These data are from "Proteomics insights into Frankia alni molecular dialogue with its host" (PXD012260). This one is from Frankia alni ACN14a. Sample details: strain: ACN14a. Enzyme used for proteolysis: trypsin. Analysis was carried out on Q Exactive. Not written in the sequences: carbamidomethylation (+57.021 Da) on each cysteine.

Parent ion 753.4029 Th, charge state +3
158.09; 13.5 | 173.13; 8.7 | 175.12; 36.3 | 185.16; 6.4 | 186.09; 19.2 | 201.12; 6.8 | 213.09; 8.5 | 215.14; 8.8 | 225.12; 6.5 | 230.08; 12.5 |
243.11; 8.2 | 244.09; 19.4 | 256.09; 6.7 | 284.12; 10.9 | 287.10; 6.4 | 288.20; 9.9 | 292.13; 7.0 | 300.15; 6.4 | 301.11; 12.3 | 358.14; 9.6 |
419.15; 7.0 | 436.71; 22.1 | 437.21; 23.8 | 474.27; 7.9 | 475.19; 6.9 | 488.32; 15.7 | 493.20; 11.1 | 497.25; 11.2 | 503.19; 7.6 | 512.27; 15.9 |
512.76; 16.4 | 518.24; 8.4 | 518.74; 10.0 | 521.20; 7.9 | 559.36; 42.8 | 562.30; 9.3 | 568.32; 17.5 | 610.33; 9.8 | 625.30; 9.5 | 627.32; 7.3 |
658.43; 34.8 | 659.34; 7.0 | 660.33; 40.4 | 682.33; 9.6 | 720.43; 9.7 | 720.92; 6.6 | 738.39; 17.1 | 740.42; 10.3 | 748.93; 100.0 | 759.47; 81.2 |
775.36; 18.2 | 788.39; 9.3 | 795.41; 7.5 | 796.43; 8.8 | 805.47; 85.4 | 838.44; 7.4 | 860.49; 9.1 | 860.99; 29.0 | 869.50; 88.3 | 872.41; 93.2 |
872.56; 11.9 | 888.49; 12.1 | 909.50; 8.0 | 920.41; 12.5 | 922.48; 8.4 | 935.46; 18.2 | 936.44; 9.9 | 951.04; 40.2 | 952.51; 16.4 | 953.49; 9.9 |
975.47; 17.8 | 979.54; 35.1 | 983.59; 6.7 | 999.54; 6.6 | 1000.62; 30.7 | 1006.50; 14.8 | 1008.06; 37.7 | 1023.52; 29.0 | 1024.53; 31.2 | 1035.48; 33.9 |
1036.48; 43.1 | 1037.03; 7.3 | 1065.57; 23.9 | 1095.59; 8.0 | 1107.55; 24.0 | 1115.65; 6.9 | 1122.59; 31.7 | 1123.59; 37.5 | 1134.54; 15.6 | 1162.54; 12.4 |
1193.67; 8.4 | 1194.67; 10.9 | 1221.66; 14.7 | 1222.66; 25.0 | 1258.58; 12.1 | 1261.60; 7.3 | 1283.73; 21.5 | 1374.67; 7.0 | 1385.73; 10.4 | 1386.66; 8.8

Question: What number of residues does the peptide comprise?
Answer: Residue count: 22.

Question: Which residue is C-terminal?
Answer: R, that is, arginine.

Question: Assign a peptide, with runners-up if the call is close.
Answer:
1) GADGGYQLGRPADQITVATVIR | very high, 99%

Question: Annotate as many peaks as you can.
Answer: y1-NH3 at 158.09; TV-CO internal at 173.13; y1 at 175.12; TV internal at 201.12; IT internal at 215.14; DGG internal at 230.08; b3 at 244.09; PAD internal at 284.12; y2 at 288.20; YQ internal at 292.13; b4 at 301.11; b5 at 358.14; y4 at 488.32; a6 at 493.20; b6-H2O at 503.19; b6 at 521.20; y5 at 559.36; y6 at 658.43; y14-NH3(2+) at 740.42; y14(2+) at 748.93; y7 at 759.47; y15(2+) at 805.47; y16-H2O(2+) at 860.49; y16-NH3(2+) at 860.99; y16(2+) at 869.50; y8 at 872.56; y17(2+) at 951.04; b10 at 975.47; y18(2+) at 979.54; y9-NH3 at 983.59; y19-NH3(2+) at 999.54; y9 at 1000.62; y19(2+) at 1008.06; y20(2+) at 1065.57; y10 at 1115.65; b13 at 1258.58; y12 at 1283.73
Looks chimeric with: NADLGRLPDAVVYPDGEEAVR, 3+, precursor 752.71. Ions: b2 at 186.09; y4 at 474.27; b6 at 627.32; y6 at 660.33; y7 at 775.36; y8 at 872.41; b10 at 1023.52; y9 at 1035.48; b11 at 1122.59; y10 at 1134.54; b12 at 1221.66